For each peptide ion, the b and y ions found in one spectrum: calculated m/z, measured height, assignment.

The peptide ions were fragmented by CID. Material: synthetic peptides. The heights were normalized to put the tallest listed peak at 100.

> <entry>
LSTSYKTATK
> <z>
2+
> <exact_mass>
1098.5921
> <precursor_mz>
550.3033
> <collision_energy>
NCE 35
| MZ | Abundance | annotation |
| ----- | ----- | ----- |
| 201.123 | 8 | b2 |
| 248.160 | 8 | y2 |
| 302.171 | 1 | b3 |
| 319.198 | 5 | y3 |
| 340.684 | 1 | b6++ |
| 356.205 | 3 | y6++ |
| 389.203 | 2 | b4 |
| 391.208 | 1 | b7++ |
| 399.721 | 8 | y7++ |
| 420.245 | 23 | y4 |
| 450.245 | 79 | y8++ |
| 477.251 | 3 | b9++ |
| 493.761 | 100 | y9++ |
| 552.266 | 1 | b5 |
| 680.361 | 2 | b6 |
| 711.404 | 29 | y6 |
| 781.409 | 6 | b7 |
| 798.436 | 37 | y7 |
| 852.446 | 9 | b8 |
| 899.483 | 37 | y8 |
| 953.494 | 12 | b9 |
| 986.515 | 10 | y9 |

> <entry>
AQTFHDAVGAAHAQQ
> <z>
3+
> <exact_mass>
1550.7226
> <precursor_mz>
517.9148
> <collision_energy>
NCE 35
| MZ | Abundance | annotation |
| ----- | ----- | ----- |
| 147.076 | 2 | y1 |
| 200.103 | 4 | b2 |
| 242.119 | 1 | y4++ |
| 275.135 | 1 | y2 |
| 277.638 | 1 | y5++ |
| 293.143 | 1 | b5++ |
| 301.151 | 1 | b3 |
| 313.156 | 2 | y6++ |
| 341.667 | 18 | y7++ |
| 346.172 | 1 | y3 |
| 350.656 | 1 | b6++ |
| 386.175 | 4 | b7++ |
| 391.201 | 6 | y8++ |
| 426.720 | 19 | y9++ |
| 435.709 | 33 | b8++ |
| 448.219 | 1 | b4 |
| 464.220 | 9 | b9++ |
| 483.231 | 2 | y4 |
| 484.233 | 1 | y10++ |
| 499.738 | 15 | b10++ |
| 535.257 | 2 | b11++ |
| 554.268 | 12 | y5 |
| 585.278 | 1 | b5 |
| 603.786 | 6 | b12++ |
| 625.305 | 7 | y6 |
| 626.297 | 5 | y12++ |
| 639.305 | 6 | b13++ |
| 676.821 | 21 | y13++ |
| 682.327 | 41 | y7 |
| 700.305 | 1 | b6 |
| 703.334 | 100 | b14++ |
| 740.850 | 1 | y14++ |
| 771.342 | 9 | b7 |
| 781.395 | 2 | y8 |
| 852.432 | 1 | y9 |
| 870.410 | 13 | b8 |
| 927.432 | 2 | b9 |
| 967.459 | 1 | y10 |
| 998.469 | 1 | b10 |
| 1069.506 | 1 | b11 |
| 1104.518 | 1 | y11 |
| 1206.565 | 1 | b12 |
| 1277.602 | 1 | b13 |

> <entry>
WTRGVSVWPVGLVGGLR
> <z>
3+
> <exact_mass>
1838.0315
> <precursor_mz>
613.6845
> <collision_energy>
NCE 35
| MZ | Abundance | annotation |
| ----- | ----- | ----- |
| 173.116 | 1 | y3++ |
| 175.119 | 1 | y1 |
| 222.621 | 1 | b3++ |
| 251.132 | 1 | b4++ |
| 251.161 | 1 | y5++ |
| 288.134 | 1 | b2 |
| 288.203 | 1 | y2 |
| 307.703 | 1 | y6++ |
| 336.214 | 1 | y7++ |
| 344.182 | 1 | b6++ |
| 345.224 | 11 | y3 |
| 393.716 | 2 | b7++ |
| 402.246 | 34 | y4 |
| 434.274 | 100 | y9++ |
| 444.235 | 1 | b3 |
| 486.756 | 34 | b8++ |
| 501.257 | 22 | b4 |
| 501.314 | 22 | y5 |
| 527.314 | 21 | y10++ |
| 535.283 | 13 | b9++ |
| 576.848 | 3 | y11++ |
| 584.817 | 48 | b10++ |
| 600.325 | 3 | b5 |
| 620.364 | 1 | y12++ |
| 669.870 | 21 | b12++ |
| 669.898 | 21 | y13++ |
| 671.420 | 39 | y7 |
| 687.357 | 1 | b6 |
| 719.404 | 30 | b13++ |
| 747.914 | 16 | b14++ |
| 770.488 | 9 | y8 |
| 776.425 | 4 | b15++ |
| 776.460 | 4 | y15++ |
| 786.426 | 16 | b7 |
| 826.983 | 2 | y16++ |
| 832.967 | 4 | b16++ |
| 867.541 | 49 | y9 |
| 972.505 | 49 | b8 |
| 1053.620 | 3 | y10 |
| 1069.558 | 1 | b9 |
| 1152.689 | 1 | y11 |
| 1168.626 | 1 | b10 |
| 1225.648 | 1 | b11 |
| 1338.732 | 1 | b12 |
| 1338.789 | 1 | y13 |

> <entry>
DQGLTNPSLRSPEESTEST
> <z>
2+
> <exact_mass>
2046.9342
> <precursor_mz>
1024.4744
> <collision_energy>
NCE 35
| MZ | Abundance | annotation |
| ----- | ----- | ----- |
| 301.114 | 3 | b3 |
| 336.140 | 1 | y3 |
| 414.198 | 6 | b4 |
| 437.188 | 2 | y4 |
| 515.246 | 7 | b5 |
| 524.220 | 5 | y5 |
| 585.299 | 1 | b11++ |
| 618.291 | 1 | y11++ |
| 629.289 | 16 | b6 |
| 633.826 | 1 | b12++ |
| 653.262 | 5 | y6 |
| 661.807 | 1 | y12++ |
| 698.347 | 1 | b13++ |
| 710.334 | 2 | y13++ |
| 726.342 | 2 | b7 |
| 762.868 | 7 | b14++ |
| 767.355 | 3 | y14++ |
| 782.305 | 3 | y7 |
| 806.384 | 5 | b15++ |
| 813.374 | 5 | b8 |
| 817.879 | 3 | y15++ |
| 856.908 | 12 | b16++ |
| 874.421 | 7 | y16++ |
| 879.358 | 32 | y8 |
| 921.429 | 63 | b17++ |
| 926.458 | 17 | b9 |
| 964.945 | 77 | b18++ |
| 966.390 | 39 | y9 |
| 1082.559 | 49 | b10 |
| 1122.491 | 36 | y10 |
| 1169.591 | 49 | b11 |
| 1235.575 | 9 | y11 |
| 1266.644 | 2 | b12 |
| 1322.607 | 7 | y12 |
| 1395.686 | 22 | b13 |
| 1419.660 | 100 | y13 |
| 1524.729 | 35 | b14 |
| 1533.703 | 27 | y14 |
| 1611.761 | 13 | b15 |
| 1634.750 | 20 | y15 |
| 1712.809 | 8 | b16 |
| 1747.834 | 1 | y16 |
| 1804.856 | 2 | y17 |
| 1841.851 | 1 | b17 |
| 1928.883 | 1 | b18 |

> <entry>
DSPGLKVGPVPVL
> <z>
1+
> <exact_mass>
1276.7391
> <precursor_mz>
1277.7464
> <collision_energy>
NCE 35
| MZ | Abundance | annotation |
| ----- | ----- | ----- |
| 357.140 | 1 | b4 |
| 427.292 | 1 | y4 |
| 470.225 | 3 | b5 |
| 524.344 | 1 | y5 |
| 581.366 | 2 | y6 |
| 598.320 | 3 | b6 |
| 680.434 | 8 | y7 |
| 697.388 | 23 | b7 |
| 754.409 | 6 | b8 |
| 808.529 | 11 | y8 |
| 851.462 | 1 | b9 |
| 921.613 | 2 | y9 |
| 950.531 | 19 | b10 |
| 978.635 | 9 | y10 |
| 1047.583 | 1 | b11 |
| 1075.687 | 33 | y11 |
| 1146.652 | 24 | b12 |
| 1162.719 | 100 | y12 |